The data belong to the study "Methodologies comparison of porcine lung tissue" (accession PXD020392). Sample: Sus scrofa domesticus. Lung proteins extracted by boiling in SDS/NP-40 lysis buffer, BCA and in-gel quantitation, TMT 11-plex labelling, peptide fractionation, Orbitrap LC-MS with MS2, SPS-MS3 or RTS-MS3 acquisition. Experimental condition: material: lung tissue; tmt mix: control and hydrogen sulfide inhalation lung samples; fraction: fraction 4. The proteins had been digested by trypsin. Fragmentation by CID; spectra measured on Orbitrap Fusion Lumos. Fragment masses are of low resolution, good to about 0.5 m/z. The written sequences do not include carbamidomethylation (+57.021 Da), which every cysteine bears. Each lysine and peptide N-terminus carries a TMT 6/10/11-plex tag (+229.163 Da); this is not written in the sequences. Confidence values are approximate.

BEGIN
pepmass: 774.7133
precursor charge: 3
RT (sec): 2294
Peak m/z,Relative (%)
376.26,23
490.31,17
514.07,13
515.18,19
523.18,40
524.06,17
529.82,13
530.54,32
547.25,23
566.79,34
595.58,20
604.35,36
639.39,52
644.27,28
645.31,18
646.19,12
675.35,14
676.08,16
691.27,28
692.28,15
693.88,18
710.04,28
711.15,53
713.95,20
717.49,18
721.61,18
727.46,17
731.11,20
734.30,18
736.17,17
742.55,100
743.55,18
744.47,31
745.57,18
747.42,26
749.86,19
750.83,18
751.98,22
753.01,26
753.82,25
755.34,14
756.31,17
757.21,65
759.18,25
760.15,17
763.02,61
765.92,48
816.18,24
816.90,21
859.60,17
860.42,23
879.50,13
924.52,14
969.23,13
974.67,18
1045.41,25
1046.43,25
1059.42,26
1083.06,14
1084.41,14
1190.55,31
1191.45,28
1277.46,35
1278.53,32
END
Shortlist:
1. AQVSDEEAMSPEGASGGNK, 99%
Formula: C89[13C]8H158N24[15N]2O37S | Theoretical neutral mass: 2321.1211 Da | Precursor mass error: -1.3 ppm | Cleavages seen: 8 of 18
Ions assigned:
376.26 y1
490.31 y2
547.25 y3
604.35 y4
691.27 y5
1045.41 y9
523.18 y9^2+
566.79 y10^2+
1059.42 b8
1190.55 b9
1277.46 b10
639.39 b10^2+
816.18 b14^2+
879.50 b16-H2O^2+
692.28 y5 M+1
1191.45 b9 M+1
1278.53 b10 M+1